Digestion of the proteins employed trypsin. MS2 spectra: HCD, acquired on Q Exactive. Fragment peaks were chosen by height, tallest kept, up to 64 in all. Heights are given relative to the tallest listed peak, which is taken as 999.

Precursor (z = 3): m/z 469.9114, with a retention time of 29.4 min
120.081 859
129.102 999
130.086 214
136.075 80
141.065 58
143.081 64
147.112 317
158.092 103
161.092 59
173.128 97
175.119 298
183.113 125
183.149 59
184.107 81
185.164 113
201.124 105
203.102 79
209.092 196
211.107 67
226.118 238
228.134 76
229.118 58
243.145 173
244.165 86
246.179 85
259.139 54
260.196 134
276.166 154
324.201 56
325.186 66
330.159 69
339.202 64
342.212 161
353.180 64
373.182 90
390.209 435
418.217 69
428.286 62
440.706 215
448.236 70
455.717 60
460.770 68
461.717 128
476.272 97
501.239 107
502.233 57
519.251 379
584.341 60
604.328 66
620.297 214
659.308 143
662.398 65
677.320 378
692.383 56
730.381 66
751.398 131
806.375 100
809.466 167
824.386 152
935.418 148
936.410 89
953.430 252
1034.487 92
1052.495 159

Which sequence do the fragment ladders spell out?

In neutral form, the 3+ precursor at m/z 469.9114 has a mass of 1406.712 Da.

y ions read from the C-terminal end; the starting point is water plus a proton (19.018):
y1 175.119: +156.101 = R
y2 276.166: +101.047 = T
y3 390.209: +114.043 = N
y4 519.251: +129.042 = E
y5 620.297: +101.046 = T
y6 677.320: +57.023 = G
y7 824.386: +147.066 = F
y8 953.430: +129.044 = E
y9 1052.495: +99.065 = V
Remaining mass between the last y ion and MH+: 355.22 = an unassigned stretch

Start at 1.007 (a proton) and follow the b series from the N-terminus:
b2 228.134: +227.127 = tentatively A + R, or L/I + N, or Q + V, order unknown
b ion 584.341: +356.207 = an unassigned stretch

Joining the ladders at b 228.134 and y 1052.495: 128.10 = K

That gives <227.127>KVEFGTENTR; these steps do not settle the rest.

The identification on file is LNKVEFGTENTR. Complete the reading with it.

LN weighs 227.127, for the gap of 227.127.
The whole peptide comes to 1406.715 Da, against 1406.712 measured.

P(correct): 99%
Assignments: 120.081 F immonium, 390.209 y3, 519.251 y4, 677.320 y6, 175.119 y1, 953.430 y8, 620.297 y5, 243.145 int(NK), 342.212 int(NKV), 1052.495 y9, 276.166 y2, 824.386 y7, 935.418 y8-H2O, 659.308 y6-H2O, 501.239 y4-H2O, 201.124 int(VE-CO), 158.092 y1-NH3, 806.375 y7-H2O, 1034.487 y9-H2O, 373.182 y3-NH3, 936.410 y8-NH3, 228.134 b2, 330.159 y6-H2O²⁺, 211.107 b2-NH3, 339.202 b3-NH3, 584.341 b5, 229.118 int(VE), 259.139 y2-NH3